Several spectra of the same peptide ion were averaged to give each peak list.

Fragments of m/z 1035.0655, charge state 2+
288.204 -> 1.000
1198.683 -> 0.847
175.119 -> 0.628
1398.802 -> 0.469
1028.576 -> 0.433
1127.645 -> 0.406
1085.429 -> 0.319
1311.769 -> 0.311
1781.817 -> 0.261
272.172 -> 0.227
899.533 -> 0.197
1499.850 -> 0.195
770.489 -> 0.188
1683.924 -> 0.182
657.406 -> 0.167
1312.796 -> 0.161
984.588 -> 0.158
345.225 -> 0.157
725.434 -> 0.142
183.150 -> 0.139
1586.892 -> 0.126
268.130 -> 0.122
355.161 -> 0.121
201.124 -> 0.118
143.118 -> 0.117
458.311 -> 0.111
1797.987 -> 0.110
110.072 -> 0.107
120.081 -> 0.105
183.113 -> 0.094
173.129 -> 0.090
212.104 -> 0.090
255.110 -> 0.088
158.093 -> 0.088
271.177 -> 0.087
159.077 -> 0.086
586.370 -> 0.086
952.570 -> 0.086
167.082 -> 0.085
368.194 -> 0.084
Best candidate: TGIGGPSTSIAVEELAQLGIR - almost certain
Formula: C89H153N25O31
Cleavages seen: 18 of 20
Protein: Uridine phosphorylase (udp, P12758)
Location: 67-87
Order not shown by the fragments: T1-G2
Ions assigned: 288.204 y2; 1198.683 y11; 175.119 y1; 1398.802 y13; 1028.576 y9; 1127.645 y10; 1311.769 y12; 899.533 y8; 1499.850 y14; 770.489 y7; 1683.924 y16; 657.406 y6; 345.225 y3; 1586.892 y15; 201.124 int SI; 458.311 y4; 1797.987 y18; 183.113 int SI-H2O; 173.129 int SI-CO; 212.104 int GGP; 158.093 y1-NH3; 271.177 y2-NH3; 159.077 b2; 586.370 y5; 368.194 b5-H2O

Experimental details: Sample: Escherichia coli. Tandem mass spectra were obtained by HCD.